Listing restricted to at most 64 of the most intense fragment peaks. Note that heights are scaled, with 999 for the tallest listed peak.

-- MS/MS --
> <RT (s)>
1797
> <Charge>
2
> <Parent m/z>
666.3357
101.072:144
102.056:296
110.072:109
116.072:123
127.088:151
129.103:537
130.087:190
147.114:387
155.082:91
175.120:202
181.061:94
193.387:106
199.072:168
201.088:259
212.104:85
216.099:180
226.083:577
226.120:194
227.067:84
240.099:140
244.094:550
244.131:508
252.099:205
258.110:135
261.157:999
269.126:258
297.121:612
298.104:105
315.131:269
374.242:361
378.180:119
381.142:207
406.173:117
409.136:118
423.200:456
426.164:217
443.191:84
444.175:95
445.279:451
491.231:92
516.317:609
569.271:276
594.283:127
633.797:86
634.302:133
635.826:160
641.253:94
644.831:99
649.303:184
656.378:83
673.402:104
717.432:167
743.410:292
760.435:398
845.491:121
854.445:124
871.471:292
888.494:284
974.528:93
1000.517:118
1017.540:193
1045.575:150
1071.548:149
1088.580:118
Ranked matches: {"ENAEQSR[+0.9840]AAINK": "99%"}
Mods: citrullination on R7; Molecular formula: C53H90N18O22; Error: +6.9 ppm; Source protein: Antithrombin-III (SERPINC1, P01008); Location: 209-220; Organism: Homo sapiens; Observed mass: 1330.657 Da; Order taken from the database: E1-N2
Peaks accounted for:
- y1 +K, 147.114
- y2 +N, 261.157
- y3 +I, 374.242
- y4 +A, 445.279
- y5 +A, 516.317
- y6 +R[+0.9840], 673.402
- y7 +S, 760.435
- y8 +Q, 888.494
- y9 +E, 1017.540
- y10 +A, 1088.580
- b2 +EN, 244.094
- b3 +A, 315.131
- b4 +E, 444.175
- y1-H2O, 129.103
- y1-NH3, 130.087
- y2-NH3, 244.131
- y6-NH3, 656.378
- y7-NH3, 743.410
- y8-NH3, 871.471
- y9-NH3, 1000.517
- y10-NH3, 1071.548
- b2-H2O, 226.083
- b2-NH3, 227.067
- b3-H2O, 297.121
- b3-NH3, 298.104
- b4-H2O, 426.164
- b6-H2O, 641.253
- a1, 102.056
- a2, 216.099
- internal-AE, 201.088
- internal-EQ-H2O, 240.099
- internal-EQ, 258.110
- internal-NAEQ, 443.191
- Q immonium, 101.072

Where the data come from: Organism: Homo sapiens. Protein cleavage by trypsin. Fragmented using HCD.